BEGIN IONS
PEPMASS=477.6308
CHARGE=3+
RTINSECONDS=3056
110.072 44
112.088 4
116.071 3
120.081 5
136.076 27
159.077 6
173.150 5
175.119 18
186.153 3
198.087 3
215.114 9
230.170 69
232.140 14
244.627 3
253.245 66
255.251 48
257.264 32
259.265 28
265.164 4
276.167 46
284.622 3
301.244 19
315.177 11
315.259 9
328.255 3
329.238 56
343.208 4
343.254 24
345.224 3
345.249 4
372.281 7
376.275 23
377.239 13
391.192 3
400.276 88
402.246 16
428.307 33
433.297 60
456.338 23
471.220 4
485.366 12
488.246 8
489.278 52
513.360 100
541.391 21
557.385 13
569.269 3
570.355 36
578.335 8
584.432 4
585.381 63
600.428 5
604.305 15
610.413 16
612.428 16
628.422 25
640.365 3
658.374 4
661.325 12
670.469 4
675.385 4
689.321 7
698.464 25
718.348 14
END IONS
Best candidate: (tmt)-LLELYHGK(tmt) 0.99
Elemental formula: C62[13C]8H113N13[15N]2O16; Calculated mass: 1429.8699 Da; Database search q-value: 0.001; Measured neutral mass: 1429.871 Da; Order not fixed by the main ion series: none
Annotation:
110.072,imm H
136.076,imm Y
230.170,cleaved tag
315.259,a1
343.254,b1
376.275,y1
433.297,y2
456.338,b2
557.385,a3
570.355,y3
585.381,b3
670.469,a4
698.464,b4

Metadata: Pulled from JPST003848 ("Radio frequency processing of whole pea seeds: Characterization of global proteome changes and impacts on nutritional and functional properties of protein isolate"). Sample from Lathyrus oleraceus subsp. oleraceus. Recorded for this sample: material: seed protein isolate. Enzyme: trypsin. Acquisition instrument: Q Exactive.